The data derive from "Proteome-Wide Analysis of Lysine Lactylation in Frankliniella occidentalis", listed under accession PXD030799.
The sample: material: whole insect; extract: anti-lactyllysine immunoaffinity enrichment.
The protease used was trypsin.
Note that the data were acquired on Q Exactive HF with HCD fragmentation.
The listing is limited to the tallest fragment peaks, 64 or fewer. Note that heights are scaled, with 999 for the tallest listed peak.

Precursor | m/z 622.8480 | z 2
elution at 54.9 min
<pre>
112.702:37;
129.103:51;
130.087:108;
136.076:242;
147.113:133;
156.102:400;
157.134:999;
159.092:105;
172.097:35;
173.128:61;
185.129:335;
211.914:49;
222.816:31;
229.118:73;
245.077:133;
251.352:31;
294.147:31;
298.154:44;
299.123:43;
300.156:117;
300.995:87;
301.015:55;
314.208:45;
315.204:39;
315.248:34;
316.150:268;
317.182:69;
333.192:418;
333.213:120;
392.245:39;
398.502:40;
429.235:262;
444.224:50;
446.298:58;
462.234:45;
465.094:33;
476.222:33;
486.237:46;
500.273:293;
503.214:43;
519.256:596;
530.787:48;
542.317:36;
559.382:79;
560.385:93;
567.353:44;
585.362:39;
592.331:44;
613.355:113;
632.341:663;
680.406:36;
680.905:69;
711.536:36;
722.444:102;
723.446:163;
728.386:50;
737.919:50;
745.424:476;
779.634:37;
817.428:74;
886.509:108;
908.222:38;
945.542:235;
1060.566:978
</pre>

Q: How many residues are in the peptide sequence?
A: Length: 10 residues.

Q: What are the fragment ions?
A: 147.11 = y1 +K, 333.19 = y2 +W, 462.23 = y3 +E, 519.26 = y4 +G, 632.34 = y5 +I, 745.42 = y6 +I, 945.54 = y7 +K[Lactyl], 1060.57 = y8 +D, 530.79 = y8++, 185.13 = b2 +AI, 300.16 = b3 +D, 500.27 = b4 +K[Lactyl], 613.36 = b5 +I, 129.10 = y1-H2O, 130.09 = y1-NH3, 444.22 = y3-H2O, 157.13 = a2, 585.36 = a5, 229.12 = internal-ID, 314.21 = internal-K[Lactyl]I, 316.15 = internal-DK[Lactyl], 429.24 = internal-IDK[Lactyl], 486.24 = internal-IGEW, 542.32 = internal-IDK[Lactyl]I, 159.09 = imm W

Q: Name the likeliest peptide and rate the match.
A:
1. AIDK[Lactyl]IIGEWK, 90%

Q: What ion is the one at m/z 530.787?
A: The peak at m/z 530.787 is assigned to y8++, which represents the last 8 residues (DKIIGEWK), charge 2+.

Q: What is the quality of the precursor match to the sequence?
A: Taking 622.8479 as the calculated m/z, the error equals +0.2 ppm.